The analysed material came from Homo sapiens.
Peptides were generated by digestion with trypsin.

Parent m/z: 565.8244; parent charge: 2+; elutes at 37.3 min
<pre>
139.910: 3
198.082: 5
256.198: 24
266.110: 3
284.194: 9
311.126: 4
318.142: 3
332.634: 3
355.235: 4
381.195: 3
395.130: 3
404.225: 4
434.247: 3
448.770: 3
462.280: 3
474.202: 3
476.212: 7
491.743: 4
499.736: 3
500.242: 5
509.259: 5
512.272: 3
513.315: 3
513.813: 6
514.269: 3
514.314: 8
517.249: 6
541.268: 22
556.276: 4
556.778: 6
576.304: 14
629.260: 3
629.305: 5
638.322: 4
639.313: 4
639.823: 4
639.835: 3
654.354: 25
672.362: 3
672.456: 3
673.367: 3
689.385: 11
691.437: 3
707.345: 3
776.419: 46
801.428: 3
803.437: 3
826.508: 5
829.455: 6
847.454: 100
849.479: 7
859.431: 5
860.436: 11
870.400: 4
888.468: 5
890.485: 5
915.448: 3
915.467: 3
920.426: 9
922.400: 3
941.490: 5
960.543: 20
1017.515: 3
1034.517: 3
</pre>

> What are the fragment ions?
576.304: y5, 689.385: y6, 776.419: y7, 847.454: y8, 960.543: y9, 284.194: b2, 672.362: y6-NH3, 256.198: a2

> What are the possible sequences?
1) (cam)-LLASINSTVR, probability 0.85

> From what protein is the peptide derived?
DNA damage-binding protein 1 (DDB1, Q16531), residues 880 to 889.

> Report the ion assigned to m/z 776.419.
What appears at m/z 776.419 is y7, namely the last 7 residues (SINSTVR), charge 1+.

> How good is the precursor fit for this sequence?
The m/z calculates to 565.8300, so the error is -10.0 ppm.

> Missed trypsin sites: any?
No missed sites.